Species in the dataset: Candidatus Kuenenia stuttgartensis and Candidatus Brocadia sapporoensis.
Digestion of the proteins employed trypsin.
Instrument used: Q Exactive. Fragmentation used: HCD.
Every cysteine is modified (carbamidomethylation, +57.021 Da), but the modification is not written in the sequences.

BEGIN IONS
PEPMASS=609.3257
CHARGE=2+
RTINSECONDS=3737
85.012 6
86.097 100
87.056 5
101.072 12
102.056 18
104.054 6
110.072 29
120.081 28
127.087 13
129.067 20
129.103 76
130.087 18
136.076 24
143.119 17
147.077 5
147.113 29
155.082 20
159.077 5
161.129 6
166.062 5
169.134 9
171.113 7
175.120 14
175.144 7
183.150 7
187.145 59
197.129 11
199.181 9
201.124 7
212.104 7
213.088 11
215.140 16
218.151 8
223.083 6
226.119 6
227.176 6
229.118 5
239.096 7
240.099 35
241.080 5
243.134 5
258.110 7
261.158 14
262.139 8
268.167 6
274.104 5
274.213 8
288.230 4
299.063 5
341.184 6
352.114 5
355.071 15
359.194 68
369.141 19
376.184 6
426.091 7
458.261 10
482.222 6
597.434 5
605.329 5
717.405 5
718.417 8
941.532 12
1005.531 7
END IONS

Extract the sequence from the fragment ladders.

The precursor ion (m/z 609.3257, charge 2+) has a neutral mass of 1216.637 Da.

y series, C-terminal end first, starting from the mass of water plus a proton (19.018):
y1 147.113: +128.095 = K
y2 262.139: +115.026 = D
y3 359.194: +97.055 = P
y4 458.261: +99.067 = V
y5 605.329: +147.068 = F
y6 718.417: +113.088 = L/I
Intact peptide (MH+) less the final y ion: 499.23 = a gap (residues unknown)

Result: {499.23}LFVPDK, incomplete where a mass is shown. L is written for L/I.

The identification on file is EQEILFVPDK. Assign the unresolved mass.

499.23 = EQEI (calculated 499.228)
Peptide mass: 1216.634 Da (calculated).

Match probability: 99%
Fragment assignments: 86.097 imm(L/I), 101.072 imm(Q), 102.056 a1+, 120.081 imm(F), 129.103 y1-H2O+, 130.087 y1-NH3+, 147.113 y1+, 240.099 b2-H2O+, 241.080 b2-NH3+, 258.110 b2+, 262.139 y2+, 341.184 y3-H2O+, 359.194 y3+, 369.141 b3-H2O+, 458.261 y4+, 482.222 b4-H2O+, 605.329 y5+, 718.417 y6+